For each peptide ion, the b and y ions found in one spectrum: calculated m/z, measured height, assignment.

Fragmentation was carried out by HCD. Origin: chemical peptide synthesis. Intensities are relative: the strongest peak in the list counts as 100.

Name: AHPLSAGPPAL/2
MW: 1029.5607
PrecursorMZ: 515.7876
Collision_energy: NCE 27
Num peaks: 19
132.102 15 y1
203.139 3 y2
209.103 27 b2
300.192 28 y3
317.669 5 b7^2+
366.195 44 b8^2+
397.245 29 y4
414.722 100 b9^2+
419.240 5 b4
450.240 20 b10^2+
454.266 7 y5
506.272 4 b5
525.303 2 y6
577.309 6 b6
612.335 1 y7
634.331 77 b7
731.383 20 b8
822.472 11 y9
899.473 33 b10

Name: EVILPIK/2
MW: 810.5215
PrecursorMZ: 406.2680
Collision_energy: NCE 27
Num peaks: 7
147.113 14 y1
229.118 5 b2
260.197 6 y2
292.213 3 y5^2+
357.250 100 y3
470.334 32 y4
583.418 23 y5

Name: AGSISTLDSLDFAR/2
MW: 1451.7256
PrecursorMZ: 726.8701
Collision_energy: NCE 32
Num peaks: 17
129.066 4 b2
175.119 11 y1
216.098 31 b3
246.156 5 y2
329.182 6 b4
393.224 29 y3
416.214 4 b5
508.251 11 y4
517.262 1 b6
621.336 7 y5
691.352 1 y13^2+
708.367 43 y6
823.394 60 y7
936.479 38 y8
1037.526 44 y9
1124.558 100 y10
1237.642 4 y11

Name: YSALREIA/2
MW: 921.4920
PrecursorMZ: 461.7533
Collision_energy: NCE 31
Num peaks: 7
251.103 10 b2
488.283 10 y4
591.325 3 b5
601.367 21 y5
672.404 73 y6
720.367 14 b6
759.436 100 y7

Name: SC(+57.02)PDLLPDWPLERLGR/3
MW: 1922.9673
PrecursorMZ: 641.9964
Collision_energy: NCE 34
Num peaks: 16
175.119 8 y1
232.140 1 y2
248.070 23 b2
345.224 3 y3
420.756 4 y7^2+
501.326 4 y4
513.796 100 y8^2+
571.309 3 y9^2+
619.836 71 y10^2+
676.378 19 y11^2+
732.920 40 y12^2+
790.433 15 y13^2+
838.960 97 y14^2+
840.505 5 y7
1026.584 12 y8
1238.664 10 y10

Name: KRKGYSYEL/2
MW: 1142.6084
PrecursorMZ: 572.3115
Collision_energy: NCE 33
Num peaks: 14
132.102 14 y1
261.145 5 y2
285.203 4 b2
360.711 6 b6^2+
413.298 3 b3
442.243 38 b7^2+
470.320 3 b4
506.764 100 b8^2+
633.383 17 b5
720.415 12 b6
859.420 3 y7
883.478 29 b7
1012.521 20 b8
1015.521 3 y8

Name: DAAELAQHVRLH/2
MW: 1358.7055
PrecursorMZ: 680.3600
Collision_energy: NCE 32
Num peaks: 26
156.077 100 y1
187.071 31 b2
258.108 32 b3
269.161 12 y2
387.151 41 b4
425.262 31 y3
430.746 6 y7^2+
487.288 14 y8^2+
500.235 13 b5
524.330 29 y4
546.283 20 b10^2+
551.809 9 y9^2+
571.272 10 b6
587.328 17 y10^2+
602.825 6 b11^2+
622.847 13 y11^2+
661.389 42 y5
699.331 3 b7
789.448 35 y6
860.485 52 y7
935.458 7 b9
973.569 26 y8
1091.559 9 b10
1102.612 11 y9
1173.649 3 y10
1204.643 14 b11